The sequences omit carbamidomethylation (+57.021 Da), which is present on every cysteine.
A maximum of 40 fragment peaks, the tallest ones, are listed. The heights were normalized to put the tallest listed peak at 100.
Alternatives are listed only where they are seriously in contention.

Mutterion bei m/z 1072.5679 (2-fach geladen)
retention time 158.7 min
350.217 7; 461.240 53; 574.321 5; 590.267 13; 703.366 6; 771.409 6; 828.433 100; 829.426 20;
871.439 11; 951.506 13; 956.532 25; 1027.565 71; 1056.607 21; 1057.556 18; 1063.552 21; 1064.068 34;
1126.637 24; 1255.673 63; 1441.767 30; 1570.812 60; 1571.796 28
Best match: EIFAIESVEVAKGPNSAIGGR
Confidence: confident
Also possible: n/a
Molecular formula: C94H154N26O31
Error: -2.8 ppm
Intensity explained: 81%
Organism: Pseudomonas putida
Order not shown by the fragments: E1-I2, F3-A4, S7-V8, P14-R21
Interpreted peaks: y8 = 771.409, y9 = 828.433, y10 = 956.532, y11 = 1027.565, y12 = 1126.637, y13 = 1255.673, y15 = 1441.767, y16 = 1570.812, y19++ = 951.506, b4 = 461.240, b5 = 574.321, b6 = 703.366, parent-H2O++ = 1063.552, parent-NH3++ = 1064.068

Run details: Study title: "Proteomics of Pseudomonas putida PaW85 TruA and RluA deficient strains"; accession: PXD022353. Derived from Pseudomonas putida KT2440. Sample conditions: strain: PaW85 (KT2440 isogenic); material: whole cells; genotype: rluA deletion; medium: M9 glucose + casamino acids; time: mid-log phase. Proteins were proteolysed with trypsin. Data were collected on LTQ Orbitrap XL.